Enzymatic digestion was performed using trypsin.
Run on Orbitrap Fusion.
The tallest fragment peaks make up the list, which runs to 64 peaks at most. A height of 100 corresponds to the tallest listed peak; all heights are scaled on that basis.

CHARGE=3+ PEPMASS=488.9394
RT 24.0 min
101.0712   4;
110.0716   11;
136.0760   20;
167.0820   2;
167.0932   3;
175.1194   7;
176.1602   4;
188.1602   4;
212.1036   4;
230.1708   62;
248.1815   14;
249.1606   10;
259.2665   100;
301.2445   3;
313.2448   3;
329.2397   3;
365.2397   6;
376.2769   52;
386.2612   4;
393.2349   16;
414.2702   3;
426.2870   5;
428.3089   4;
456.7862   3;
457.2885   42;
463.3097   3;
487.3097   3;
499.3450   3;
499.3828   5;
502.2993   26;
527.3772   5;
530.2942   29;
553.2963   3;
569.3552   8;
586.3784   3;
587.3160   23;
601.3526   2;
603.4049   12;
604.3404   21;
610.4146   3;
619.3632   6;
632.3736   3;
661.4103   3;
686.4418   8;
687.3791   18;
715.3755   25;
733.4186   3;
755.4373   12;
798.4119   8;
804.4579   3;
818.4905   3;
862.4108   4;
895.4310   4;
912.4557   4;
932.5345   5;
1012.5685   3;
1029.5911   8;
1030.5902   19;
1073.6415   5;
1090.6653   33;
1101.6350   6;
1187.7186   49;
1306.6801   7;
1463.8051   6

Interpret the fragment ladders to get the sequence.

The precursor's neutral mass is 1463.796 Da, given m/z 488.9394 and charge 3+.

b series, read from the N-terminus, starting from a proton (1.007):
b1 393.2349: +392.2276 = Y with the terminal +229.16
b2 530.2942: +137.0593 = H
b3 587.3160: +57.0218 = G
b4 715.3755: +128.0595 = Q
b5 862.4108: +147.0353 = M(+15.99)
Subtracting water and the last b ion from MH+: 584.38 = residues left unassigned

Putting the steps together: [+229.1629]-YHGQM[+15.9949]{584.38}. This is not a full sequence.

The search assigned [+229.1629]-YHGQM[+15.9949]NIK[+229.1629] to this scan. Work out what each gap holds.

584.38 Da is NIK[+229.1629], whose residues add up to 584.385.
Calculated mass 1463.796 Da; observed 1463.796 Da.

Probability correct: 99%
Peak labels:
immonium Q	101.0712
immonium H	110.0716
immonium Y	136.0760
tag ion	230.1708
a1	365.2397
y1	376.2769
b1	393.2349
a2	502.2993
b2	530.2942
y3-NH3	586.3784
b3	587.3160
y3	603.4049
y4-CH4SO	686.4418
a4	687.3791
b4	715.3755
y4-NH3	733.4186
b5-CH4SO	798.4119
b5	862.4108
b6-CH4SO	912.4557